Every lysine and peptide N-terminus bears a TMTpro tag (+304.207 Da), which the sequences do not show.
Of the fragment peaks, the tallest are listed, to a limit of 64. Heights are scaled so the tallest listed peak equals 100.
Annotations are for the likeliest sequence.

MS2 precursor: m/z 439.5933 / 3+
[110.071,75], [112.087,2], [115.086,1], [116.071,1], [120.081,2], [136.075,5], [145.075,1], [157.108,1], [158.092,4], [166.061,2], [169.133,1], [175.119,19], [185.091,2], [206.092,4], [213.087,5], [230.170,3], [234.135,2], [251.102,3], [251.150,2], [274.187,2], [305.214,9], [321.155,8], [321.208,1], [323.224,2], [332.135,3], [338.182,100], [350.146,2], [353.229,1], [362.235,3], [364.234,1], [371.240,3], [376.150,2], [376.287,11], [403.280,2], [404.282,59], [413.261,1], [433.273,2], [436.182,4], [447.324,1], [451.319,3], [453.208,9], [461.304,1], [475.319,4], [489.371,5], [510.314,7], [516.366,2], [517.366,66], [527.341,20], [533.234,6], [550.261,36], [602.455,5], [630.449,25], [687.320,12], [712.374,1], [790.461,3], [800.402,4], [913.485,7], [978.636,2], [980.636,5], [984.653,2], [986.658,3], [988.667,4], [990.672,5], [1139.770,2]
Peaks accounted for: y1 = 175.119; y2 = 338.182; y3 = 453.208; y4 = 550.261; y5 = 687.320; y6 = 800.402; y7 = 913.485; b1 = 404.282; b2 = 517.366; b3 = 630.449; y1-H2O = 157.108; y1-NH3 = 158.092; y2-NH3 = 321.155; y3-NH3 = 436.182; y4-NH3 = 533.234; a1 = 376.287; a2 = 489.371; a3 = 602.455; int(PD-CO) = 185.091; int(PD) = 213.087; int(IH) = 251.150; int(HPD) = 350.146; int(IIH) = 364.234; int(PDY) = 376.150; H immonium = 110.071; R-NH3 immonium = 112.087; Y immonium = 136.075; intact tag = 305.214
Potential peptides: {"VIIHPDYR": "99%"}
Calculated mass: 1315.7573 Da | Mass error: +0.6 ppm | Share of listed intensity explained: 82% | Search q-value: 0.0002 | Observed mass: 1315.758 Da | Residues whose order the peaks leave open: none

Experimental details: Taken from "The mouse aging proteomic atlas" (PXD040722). Taxonomy: Mus musculus. Conditions of this sample: strain: C57BL/6J; genotype: wild type; mixed in run: ages 6, 15, 24 and 30 months. The peptides result from digestion with trypsin. Data acquired on Orbitrap Fusion Lumos.